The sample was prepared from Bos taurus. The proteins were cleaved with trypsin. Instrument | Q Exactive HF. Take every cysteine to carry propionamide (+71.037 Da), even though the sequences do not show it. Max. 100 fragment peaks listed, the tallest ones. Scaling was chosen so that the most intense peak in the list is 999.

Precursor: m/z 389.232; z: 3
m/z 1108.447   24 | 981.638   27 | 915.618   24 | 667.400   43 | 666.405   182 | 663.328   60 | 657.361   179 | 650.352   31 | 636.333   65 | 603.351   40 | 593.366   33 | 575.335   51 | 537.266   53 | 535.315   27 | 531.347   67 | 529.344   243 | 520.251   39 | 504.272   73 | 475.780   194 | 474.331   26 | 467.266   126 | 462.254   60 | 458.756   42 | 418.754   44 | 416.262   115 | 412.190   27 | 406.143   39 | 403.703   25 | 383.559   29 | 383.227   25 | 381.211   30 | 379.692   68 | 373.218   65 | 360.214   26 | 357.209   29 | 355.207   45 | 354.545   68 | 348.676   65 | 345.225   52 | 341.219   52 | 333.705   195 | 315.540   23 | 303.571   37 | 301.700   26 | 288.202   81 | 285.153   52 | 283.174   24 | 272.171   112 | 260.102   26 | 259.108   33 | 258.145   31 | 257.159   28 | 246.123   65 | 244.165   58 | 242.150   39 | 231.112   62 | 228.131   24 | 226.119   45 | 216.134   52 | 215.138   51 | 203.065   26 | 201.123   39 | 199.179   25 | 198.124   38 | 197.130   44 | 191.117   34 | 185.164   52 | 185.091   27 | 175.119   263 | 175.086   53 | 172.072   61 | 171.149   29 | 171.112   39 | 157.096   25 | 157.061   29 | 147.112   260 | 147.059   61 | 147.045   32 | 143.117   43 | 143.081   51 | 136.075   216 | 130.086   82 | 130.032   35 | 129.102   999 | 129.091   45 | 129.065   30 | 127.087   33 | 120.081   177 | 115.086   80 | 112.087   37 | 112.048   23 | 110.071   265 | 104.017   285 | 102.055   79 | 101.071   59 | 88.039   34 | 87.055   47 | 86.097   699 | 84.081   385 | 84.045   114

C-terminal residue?
Arginine, i.e. R.

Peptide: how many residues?
10 residues.

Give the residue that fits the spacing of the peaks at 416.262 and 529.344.
The gap is 113.082, which matches leucine or isoleucine (L/I), residue mass 113.084.

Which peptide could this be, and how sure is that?
1. SKNGIHLQLR | 0.99

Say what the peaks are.
86.097 = imm L/I | 84.081 = imm K-17 | 110.071 = imm H | 175.119 = y1 | 529.344 = y4 | 333.705 = y5(2+) | 475.780 = y8(2+) | 666.405 = y5 | 467.266 = y8-17(2+) | 416.262 = y3 | 84.045 = imm Q-17 | 288.202 = y2 | 101.071 = imm Q | 285.153 = int(NGI) | 216.134 = b2 | 87.055 = imm N | 418.754 = y7(2+) | 198.124 = b2-18 | 112.087 = imm R-17 | 383.559 = precursor-17(3+) | 383.227 = precursor-18(3+)

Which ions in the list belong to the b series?
b2.

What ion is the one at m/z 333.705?
Peak at m/z 333.705, assigned y5(2+): the last 5 residues (HLQLR), charge 2+.